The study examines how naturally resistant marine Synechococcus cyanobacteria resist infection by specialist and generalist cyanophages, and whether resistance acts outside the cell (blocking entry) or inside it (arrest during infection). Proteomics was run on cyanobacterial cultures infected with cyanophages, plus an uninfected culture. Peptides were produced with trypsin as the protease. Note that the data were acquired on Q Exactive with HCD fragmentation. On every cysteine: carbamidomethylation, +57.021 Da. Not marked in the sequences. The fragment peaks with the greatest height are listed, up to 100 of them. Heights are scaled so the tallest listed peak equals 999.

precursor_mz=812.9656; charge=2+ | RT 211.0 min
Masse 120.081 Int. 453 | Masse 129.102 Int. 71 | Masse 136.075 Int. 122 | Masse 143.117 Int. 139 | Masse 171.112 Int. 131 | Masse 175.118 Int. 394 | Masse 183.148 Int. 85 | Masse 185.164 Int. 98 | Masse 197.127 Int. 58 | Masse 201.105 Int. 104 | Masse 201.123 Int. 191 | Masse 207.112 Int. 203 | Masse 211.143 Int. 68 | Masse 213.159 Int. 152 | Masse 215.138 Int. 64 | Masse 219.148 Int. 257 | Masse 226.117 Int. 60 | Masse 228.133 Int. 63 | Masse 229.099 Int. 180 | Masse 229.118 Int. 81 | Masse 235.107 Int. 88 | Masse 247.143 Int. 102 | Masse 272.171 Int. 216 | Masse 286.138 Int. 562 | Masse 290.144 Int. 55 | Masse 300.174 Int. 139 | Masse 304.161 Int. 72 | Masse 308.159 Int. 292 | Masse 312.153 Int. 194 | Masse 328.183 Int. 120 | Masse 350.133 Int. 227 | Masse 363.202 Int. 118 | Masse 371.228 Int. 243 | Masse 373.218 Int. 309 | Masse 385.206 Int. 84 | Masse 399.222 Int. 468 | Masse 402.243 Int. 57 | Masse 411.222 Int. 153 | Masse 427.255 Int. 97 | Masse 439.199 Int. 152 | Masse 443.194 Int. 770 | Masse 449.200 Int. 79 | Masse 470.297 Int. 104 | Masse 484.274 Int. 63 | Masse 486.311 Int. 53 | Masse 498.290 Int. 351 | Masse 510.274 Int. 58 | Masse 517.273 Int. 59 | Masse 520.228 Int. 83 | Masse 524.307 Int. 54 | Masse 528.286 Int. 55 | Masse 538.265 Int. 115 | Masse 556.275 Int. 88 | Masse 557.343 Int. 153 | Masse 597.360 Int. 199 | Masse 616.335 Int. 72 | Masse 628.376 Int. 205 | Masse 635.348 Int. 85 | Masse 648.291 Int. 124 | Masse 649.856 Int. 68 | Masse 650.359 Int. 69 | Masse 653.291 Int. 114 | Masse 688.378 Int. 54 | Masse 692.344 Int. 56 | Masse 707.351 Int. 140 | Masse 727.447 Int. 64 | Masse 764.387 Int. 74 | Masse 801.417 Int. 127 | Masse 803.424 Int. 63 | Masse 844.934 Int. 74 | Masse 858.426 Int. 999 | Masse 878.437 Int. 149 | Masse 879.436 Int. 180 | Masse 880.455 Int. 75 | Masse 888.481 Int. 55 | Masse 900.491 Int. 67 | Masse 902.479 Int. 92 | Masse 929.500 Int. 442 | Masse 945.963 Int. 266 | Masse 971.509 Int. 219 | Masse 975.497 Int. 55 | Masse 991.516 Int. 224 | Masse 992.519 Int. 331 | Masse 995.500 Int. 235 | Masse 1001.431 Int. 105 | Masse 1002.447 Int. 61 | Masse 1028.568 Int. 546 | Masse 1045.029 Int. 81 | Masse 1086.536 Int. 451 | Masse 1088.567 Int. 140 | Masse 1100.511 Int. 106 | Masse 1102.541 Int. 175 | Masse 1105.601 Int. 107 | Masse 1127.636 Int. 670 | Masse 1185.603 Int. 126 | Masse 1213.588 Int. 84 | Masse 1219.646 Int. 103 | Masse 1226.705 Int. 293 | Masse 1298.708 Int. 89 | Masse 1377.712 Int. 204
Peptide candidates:
#1 AVDIVVVDSVAALTPR (confidence 0.50)
#2 AVDLVVVDSVAALTPR (confidence 0.50)
Labelled peaks (first sequence): 1127.636 = y11, 286.138 = b3, 1028.568 = y10, 399.222 = b4, 929.500 = y9, 175.118 = y1, 498.290 = b5, 373.218 = y3, 1226.705 = y12, 371.228 = a4, 272.171 = y2, 628.376 = y6, 597.360 = b6, 557.343 = y5, 143.117 = a2, 171.112 = b2, 328.183 = internal-VDI, 470.297 = a5, 427.255 = internal-VDIV, 727.447 = y7